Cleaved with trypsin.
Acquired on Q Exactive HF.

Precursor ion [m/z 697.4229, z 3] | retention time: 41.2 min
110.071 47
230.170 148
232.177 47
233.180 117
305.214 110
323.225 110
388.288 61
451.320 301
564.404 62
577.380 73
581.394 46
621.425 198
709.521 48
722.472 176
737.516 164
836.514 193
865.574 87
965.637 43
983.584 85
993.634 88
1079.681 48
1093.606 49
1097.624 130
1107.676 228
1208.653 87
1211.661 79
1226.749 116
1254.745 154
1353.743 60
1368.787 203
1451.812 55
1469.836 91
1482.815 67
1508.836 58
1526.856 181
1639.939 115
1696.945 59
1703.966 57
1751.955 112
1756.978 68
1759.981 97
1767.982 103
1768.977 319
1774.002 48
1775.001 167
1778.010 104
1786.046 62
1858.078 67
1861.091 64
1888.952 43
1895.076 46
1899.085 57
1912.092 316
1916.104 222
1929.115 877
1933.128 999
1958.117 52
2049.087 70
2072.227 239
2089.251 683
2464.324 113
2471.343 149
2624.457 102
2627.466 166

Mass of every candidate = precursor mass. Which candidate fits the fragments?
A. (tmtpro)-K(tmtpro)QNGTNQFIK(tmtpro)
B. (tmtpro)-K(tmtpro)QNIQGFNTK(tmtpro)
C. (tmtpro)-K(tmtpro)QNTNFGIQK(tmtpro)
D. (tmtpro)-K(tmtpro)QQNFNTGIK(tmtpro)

Pick D, (tmtpro)-K(tmtpro)QQNFNTGIK(tmtpro). b and y ions matched: 7 for A, 5 for B, 5 for C and 17 for D.

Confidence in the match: 99%
Annotated peaks:
y1	451.320
b4	1107.676
b6	1368.787
y3	621.425
y5	836.514
b8	1526.856
y4	722.472
b1	737.516
b5	1254.745
y7	1097.624
a5	1226.749
b9	1639.939
intact tag	305.214
b7	1469.836
b3	993.634
y8-NH3	1208.653
b2	865.574
y6	983.584
y2	564.404
y9	1353.743
b8-H2O	1508.836
b7-H2O	1451.812
a1	709.521
a4	1079.681
a3	965.637